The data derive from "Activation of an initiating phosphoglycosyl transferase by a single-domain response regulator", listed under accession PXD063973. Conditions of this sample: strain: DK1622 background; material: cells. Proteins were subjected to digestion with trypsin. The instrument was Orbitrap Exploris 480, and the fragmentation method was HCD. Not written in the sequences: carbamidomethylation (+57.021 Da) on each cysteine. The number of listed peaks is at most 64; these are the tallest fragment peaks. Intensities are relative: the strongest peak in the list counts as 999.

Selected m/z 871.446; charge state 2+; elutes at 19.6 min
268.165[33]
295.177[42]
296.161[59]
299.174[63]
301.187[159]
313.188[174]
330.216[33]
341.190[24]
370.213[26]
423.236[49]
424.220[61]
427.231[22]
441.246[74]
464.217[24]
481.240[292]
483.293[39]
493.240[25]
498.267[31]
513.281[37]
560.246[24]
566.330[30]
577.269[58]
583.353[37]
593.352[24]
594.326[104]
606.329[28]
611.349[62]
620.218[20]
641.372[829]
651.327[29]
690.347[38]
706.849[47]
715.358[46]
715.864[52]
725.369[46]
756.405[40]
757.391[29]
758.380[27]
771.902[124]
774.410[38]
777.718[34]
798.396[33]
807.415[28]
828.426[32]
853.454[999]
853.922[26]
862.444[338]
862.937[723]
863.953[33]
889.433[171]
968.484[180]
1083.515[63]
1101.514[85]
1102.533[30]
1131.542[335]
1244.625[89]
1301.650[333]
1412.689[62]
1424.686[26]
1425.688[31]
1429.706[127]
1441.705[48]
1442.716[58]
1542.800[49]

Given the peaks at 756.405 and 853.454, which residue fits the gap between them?
The spacing of 97.049 matches proline (P), whose residue mass is 97.053.

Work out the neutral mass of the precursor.
1740.877 Da, obtained as 2 × (m/z − 1.00728).

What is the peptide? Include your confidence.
{"QALQGLYDPDPSRPGK": 0.99}

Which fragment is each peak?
{"y8": 853.454, "y6": 641.372, "precursor-NH3²⁺": 862.937, "precursor-H2O²⁺": 862.444, "y10": 1131.542, "y12": 1301.650, "b5-NH3": 481.240, "y9": 968.484, "b3": 313.188, "b8": 889.433, "y3": 301.187, "y13": 1429.706, "y14²⁺": 771.902, "b6-NH3": 594.326, "y11": 1244.625, "b10": 1101.514, "b4": 441.246, "internal LQG": 299.174, "b10-H2O": 1083.515, "y13-NH3": 1412.689, "b6": 611.349, "b4-NH3": 424.220, "b3-NH3": 296.161, "b13 M+1": 1442.716, "y13²⁺ M+1": 715.864, "b4-H2O": 423.236, "y14": 1542.800, "b13": 1441.705, "y13-NH3²⁺": 706.849, "y13²⁺": 715.358, "b3-H2O": 295.177, "y7": 756.405, "b7": 774.410, "a6": 583.353, "b15²⁺": 798.396, "b5": 498.267, "b13-NH3 M+1": 1425.688, "b7-NH3": 757.391, "y12²⁺": 651.327, "y15²⁺": 807.415, "b13-NH3": 1424.686, "y8²⁺": 427.231}

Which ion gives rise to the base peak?
The signal at m/z 853.454 is annotated y8: the last 8 residues (PDPSRPGK), charge 1+.